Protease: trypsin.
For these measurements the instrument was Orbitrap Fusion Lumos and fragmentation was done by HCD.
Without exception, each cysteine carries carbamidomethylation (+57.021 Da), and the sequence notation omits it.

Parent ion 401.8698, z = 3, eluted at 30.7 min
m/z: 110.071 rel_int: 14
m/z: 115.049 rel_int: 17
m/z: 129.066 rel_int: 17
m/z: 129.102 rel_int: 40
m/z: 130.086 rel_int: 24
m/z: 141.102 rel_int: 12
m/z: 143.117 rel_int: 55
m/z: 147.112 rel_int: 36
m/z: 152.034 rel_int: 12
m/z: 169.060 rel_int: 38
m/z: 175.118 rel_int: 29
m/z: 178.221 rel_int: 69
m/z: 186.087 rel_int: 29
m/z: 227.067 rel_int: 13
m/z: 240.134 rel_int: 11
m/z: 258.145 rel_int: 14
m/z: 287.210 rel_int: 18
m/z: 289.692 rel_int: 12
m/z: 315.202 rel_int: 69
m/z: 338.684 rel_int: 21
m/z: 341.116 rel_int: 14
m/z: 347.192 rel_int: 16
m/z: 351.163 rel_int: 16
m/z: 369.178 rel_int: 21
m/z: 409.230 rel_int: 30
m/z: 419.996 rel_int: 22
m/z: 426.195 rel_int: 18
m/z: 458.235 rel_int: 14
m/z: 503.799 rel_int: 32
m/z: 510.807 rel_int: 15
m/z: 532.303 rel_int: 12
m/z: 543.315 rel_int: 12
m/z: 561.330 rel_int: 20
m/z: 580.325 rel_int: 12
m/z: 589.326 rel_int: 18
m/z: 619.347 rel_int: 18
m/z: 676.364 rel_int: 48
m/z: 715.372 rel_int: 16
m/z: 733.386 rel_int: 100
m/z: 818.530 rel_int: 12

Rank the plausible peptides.
GQDGIGSK(gg)AEK, 99%

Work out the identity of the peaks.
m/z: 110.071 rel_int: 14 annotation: n/a
m/z: 115.049 rel_int: 17 annotation: n/a
m/z: 129.066 rel_int: 17 annotation: n/a
m/z: 129.102 rel_int: 40 annotation: y1-18
m/z: 130.086 rel_int: 24 annotation: y1-17
m/z: 141.102 rel_int: 12 annotation: n/a
m/z: 143.117 rel_int: 55 annotation: n/a
m/z: 147.112 rel_int: 36 annotation: y1
m/z: 152.034 rel_int: 12 annotation: n/a
m/z: 169.060 rel_int: 38 annotation: b2-17
m/z: 175.118 rel_int: 29 annotation: n/a
m/z: 178.221 rel_int: 69 annotation: n/a
m/z: 186.087 rel_int: 29 annotation: b2
m/z: 227.067 rel_int: 13 annotation: n/a
m/z: 240.134 rel_int: 11 annotation: n/a
m/z: 258.145 rel_int: 14 annotation: y2-18
m/z: 287.210 rel_int: 18 annotation: n/a
m/z: 289.692 rel_int: 12 annotation: n/a
m/z: 315.202 rel_int: 69 annotation: n/a
m/z: 338.684 rel_int: 21 annotation: y5(2+)
m/z: 341.116 rel_int: 14 annotation: n/a
m/z: 347.192 rel_int: 16 annotation: y3
m/z: 351.163 rel_int: 16 annotation: n/a
m/z: 369.178 rel_int: 21 annotation: n/a
m/z: 409.230 rel_int: 30 annotation: n/a
m/z: 419.996 rel_int: 22 annotation: n/a
m/z: 426.195 rel_int: 18 annotation: n/a
m/z: 458.235 rel_int: 14 annotation: int. GSK(gg)A
m/z: 503.799 rel_int: 32 annotation: n/a
m/z: 510.807 rel_int: 15 annotation: n/a
m/z: 532.303 rel_int: 12 annotation: n/a
m/z: 543.315 rel_int: 12 annotation: n/a
m/z: 561.330 rel_int: 20 annotation: n/a
m/z: 580.325 rel_int: 12 annotation: n/a
m/z: 589.326 rel_int: 18 annotation: y4
m/z: 619.347 rel_int: 18 annotation: n/a
m/z: 676.364 rel_int: 48 annotation: y5
m/z: 715.372 rel_int: 16 annotation: y6-18
m/z: 733.386 rel_int: 100 annotation: y6
m/z: 818.530 rel_int: 12 annotation: n/a

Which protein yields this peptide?
Poly [ADP-ribose] polymerase 1 (PARP1, P09874), residues 98 to 108.

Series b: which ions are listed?
b2.

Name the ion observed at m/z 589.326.
Assignment for m/z 589.326: y4, i.e. the last 4 residues (KAEK), charge 1+.

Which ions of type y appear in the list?
y1, y3, y4, y5 and y6.